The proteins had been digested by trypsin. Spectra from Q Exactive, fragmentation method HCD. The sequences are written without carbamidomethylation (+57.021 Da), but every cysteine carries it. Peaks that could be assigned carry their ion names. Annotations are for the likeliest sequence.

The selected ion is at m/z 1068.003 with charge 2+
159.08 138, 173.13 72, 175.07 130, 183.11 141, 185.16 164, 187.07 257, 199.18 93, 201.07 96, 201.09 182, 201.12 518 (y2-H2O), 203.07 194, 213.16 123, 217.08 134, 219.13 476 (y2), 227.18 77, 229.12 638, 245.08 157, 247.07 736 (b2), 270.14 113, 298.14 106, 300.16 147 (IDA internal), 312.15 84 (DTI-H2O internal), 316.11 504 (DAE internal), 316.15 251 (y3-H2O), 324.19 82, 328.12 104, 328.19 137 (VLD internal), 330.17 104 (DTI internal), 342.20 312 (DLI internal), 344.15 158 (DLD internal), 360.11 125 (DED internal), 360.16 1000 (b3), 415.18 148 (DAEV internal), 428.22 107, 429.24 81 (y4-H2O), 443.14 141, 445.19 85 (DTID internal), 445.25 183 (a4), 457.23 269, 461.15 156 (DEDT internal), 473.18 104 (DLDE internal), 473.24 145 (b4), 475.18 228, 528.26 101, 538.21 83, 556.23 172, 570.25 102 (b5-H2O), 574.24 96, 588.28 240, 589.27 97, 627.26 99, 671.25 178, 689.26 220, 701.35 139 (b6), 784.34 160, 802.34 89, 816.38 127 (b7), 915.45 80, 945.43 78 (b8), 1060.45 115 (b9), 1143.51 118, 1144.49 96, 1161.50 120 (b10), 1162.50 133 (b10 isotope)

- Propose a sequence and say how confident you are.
  MDLIDLDEDTIDAEVLDSL
Confidence in the match: 0.99

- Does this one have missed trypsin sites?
  Missed sites: 0.

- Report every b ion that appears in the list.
  b2, b3, b4, b6, b7, b8, b9 and b10.